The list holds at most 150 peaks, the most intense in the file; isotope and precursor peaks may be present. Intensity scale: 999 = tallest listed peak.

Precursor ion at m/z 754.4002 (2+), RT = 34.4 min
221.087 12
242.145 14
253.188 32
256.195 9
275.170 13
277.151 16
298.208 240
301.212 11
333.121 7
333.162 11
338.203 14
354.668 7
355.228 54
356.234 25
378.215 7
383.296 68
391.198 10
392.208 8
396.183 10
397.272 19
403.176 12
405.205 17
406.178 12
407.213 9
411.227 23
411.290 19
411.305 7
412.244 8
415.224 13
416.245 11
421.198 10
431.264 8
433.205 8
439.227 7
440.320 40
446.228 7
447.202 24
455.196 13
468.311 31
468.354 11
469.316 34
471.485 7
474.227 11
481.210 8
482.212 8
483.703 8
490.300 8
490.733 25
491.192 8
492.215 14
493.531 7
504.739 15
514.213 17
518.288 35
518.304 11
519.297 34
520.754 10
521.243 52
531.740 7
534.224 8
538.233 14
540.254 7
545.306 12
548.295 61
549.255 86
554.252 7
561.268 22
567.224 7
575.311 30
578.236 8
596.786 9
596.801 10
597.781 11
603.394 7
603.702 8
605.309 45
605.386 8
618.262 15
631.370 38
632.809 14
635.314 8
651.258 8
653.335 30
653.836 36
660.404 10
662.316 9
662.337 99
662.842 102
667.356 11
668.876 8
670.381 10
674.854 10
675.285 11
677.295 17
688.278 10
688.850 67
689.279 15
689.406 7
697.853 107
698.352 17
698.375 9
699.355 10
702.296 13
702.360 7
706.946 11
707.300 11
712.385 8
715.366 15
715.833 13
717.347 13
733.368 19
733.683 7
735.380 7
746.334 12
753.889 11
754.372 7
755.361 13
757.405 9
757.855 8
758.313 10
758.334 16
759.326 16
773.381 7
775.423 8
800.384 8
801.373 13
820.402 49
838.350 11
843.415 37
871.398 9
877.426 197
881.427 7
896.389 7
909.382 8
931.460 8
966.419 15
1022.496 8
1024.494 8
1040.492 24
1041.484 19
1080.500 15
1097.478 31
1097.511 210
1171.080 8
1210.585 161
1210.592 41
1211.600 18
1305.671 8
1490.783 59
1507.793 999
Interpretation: IAIIGYGSQGHAHAL, 99%
Chemical formula: C68H106N20O19; Theoretical neutral mass: 1506.7943 Da; Precursor mass error: -5.6 ppm; Intensity explained: 63%; Cleavages seen: 13 of 14; Cleavage: one end was not made by the enzyme
Annotated peaks: 298.208 (b3), 355.228 (int AIIG), 356.234 (int AIIG 13C), 383.296 (a4), 411.227 (y4), 411.290 (b4), 440.320 (a5), 468.311 (b5), 540.254 (y11-H2O 2+), 548.295 (y5), 549.255 (y11 2+), 596.801 (y12-H2O 2+), 605.309 (y6), 631.370 (b6), 653.335 (b13 2+), 653.836 (y13-NH3 2+), 662.337 (y13 2+), 662.842 (y13 2+ 13C), 670.381 (b7-H2O), 688.850 (b14 2+), 697.853 (y14 2+), 698.352 (y14 2+ 13C), 733.368 (y7), 757.405 (b8-H2O), 775.423 (b8), 820.402 (y8), 877.426 (y9), 1040.492 (y10), 1080.500 (y11-NH3), 1097.511 (y11), 1210.592 (y12), 1211.600 (y12 13C), 1305.671 (b13), 1507.793 (parent)

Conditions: Digestion was done with trypsin.